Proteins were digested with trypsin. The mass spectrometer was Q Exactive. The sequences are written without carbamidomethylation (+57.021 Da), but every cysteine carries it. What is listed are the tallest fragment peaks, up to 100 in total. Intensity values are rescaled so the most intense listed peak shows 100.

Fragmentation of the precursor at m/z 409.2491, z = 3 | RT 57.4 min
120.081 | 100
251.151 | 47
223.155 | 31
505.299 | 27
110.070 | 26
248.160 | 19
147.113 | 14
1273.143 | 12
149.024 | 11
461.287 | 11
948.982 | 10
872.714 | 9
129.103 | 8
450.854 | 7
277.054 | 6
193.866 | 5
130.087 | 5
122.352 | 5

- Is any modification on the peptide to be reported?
  No, none.

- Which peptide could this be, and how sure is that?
  #1 HLPLFLSGLTK - confident, 99%

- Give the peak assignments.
  imm. H: 110.070
imm. F: 120.081
y1-H2O: 129.103
y1-NH3: 130.087
y1: 147.113
a2: 223.155
y2: 248.160
b2: 251.151
b4: 461.287
y5: 505.299

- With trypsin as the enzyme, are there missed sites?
  No site was missed.

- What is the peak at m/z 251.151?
  m/z 251.151, ion b2, the first 2 residues (HL), charge 1+.